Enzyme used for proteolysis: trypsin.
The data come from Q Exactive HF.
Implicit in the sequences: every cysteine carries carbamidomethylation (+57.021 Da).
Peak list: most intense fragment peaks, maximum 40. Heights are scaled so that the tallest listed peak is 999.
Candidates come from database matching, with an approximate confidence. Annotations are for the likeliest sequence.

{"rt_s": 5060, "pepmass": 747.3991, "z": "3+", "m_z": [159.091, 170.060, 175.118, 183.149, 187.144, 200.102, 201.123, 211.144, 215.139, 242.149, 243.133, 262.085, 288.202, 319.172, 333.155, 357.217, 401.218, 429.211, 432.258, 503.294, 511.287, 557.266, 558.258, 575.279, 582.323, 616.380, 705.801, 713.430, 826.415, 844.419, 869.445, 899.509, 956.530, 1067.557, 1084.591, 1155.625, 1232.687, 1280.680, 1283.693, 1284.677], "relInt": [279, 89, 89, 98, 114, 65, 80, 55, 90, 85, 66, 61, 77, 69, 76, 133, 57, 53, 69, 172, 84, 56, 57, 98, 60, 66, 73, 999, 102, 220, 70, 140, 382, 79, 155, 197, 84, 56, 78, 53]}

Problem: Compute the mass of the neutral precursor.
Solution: The m/z less the proton mass (1.00728), all multiplied by 3, is 2239.175 Da.

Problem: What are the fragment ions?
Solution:
175.118	y1
319.172	y3
432.258	y4
503.294	y5
616.380	y6
713.430	y7
357.217	y7++
899.509	y8
956.530	y9
1084.591	y10
1155.625	y11
1283.693	y12
333.155	b3
575.279	b5
844.419	b8
429.211	b4-NH3
557.266	b5-H2O
558.258	b5-NH3
826.415	b8-H2O
1067.557	b10-H2O
183.149	int. PI-CO
200.102	int. QA
201.123	int. LS
211.144	int. PI
215.139	int. LE-CO
242.149	int. IQ
243.133	int. LE
511.287	int. PTAIQ
582.323	int. PTAIQA
159.091	imm. W

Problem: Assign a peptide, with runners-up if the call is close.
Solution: QGFLEPTAIQAQGWPIALSGR, 0.99

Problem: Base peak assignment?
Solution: mz=713.430; ion=y7; description=the last 7 residues (PIALSGR), charge 1+

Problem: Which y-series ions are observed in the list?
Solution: y1, y3, y4, y5, y6, y7, y8, y9, y10, y11 and y12.